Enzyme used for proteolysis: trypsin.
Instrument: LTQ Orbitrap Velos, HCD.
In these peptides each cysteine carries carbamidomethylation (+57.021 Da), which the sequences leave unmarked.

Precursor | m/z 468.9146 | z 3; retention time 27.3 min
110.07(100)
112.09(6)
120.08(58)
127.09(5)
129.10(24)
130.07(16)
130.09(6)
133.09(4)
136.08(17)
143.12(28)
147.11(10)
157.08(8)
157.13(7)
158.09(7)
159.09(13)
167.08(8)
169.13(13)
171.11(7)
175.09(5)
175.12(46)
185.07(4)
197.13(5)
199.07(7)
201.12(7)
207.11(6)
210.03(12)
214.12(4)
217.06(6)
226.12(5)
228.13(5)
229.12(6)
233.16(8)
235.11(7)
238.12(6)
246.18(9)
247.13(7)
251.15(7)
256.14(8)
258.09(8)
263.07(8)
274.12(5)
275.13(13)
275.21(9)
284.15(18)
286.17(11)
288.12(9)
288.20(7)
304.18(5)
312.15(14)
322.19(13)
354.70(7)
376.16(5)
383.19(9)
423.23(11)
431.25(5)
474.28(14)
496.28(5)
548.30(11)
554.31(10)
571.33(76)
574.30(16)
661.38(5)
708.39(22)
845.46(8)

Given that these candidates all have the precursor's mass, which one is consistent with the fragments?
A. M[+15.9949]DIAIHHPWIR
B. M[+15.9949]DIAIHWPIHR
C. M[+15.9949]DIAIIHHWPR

Option A: M[+15.9949]DIAIHHPWIR. Count the b and y ions that match: 11 for A, 7 for B and 5 for C.

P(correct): 90%
Explained peaks: immonium H 110.07; immonium R-NH3 112.09; y1-NH3+ 158.09; immonium W 159.09; y1+ 175.12; b2-CH4SO+ 199.07; internal DI-CO 201.12; internal DI 229.12; internal HH-CO 247.13; internal IH 251.15; b2+ 263.07; internal HH 275.13; y4++ 286.17; y2+ 288.20; b3-CH4SO+ 312.15; internal AIH 322.19; y5++ 354.70; b3+ 376.16; b4-CH4SO+ 383.19; y6++ 423.23; y3+ 474.28; b5-CH4SO+ 496.28; y4-NH3+ 554.31; y4+ 571.33; y5+ 708.39; y6+ 845.46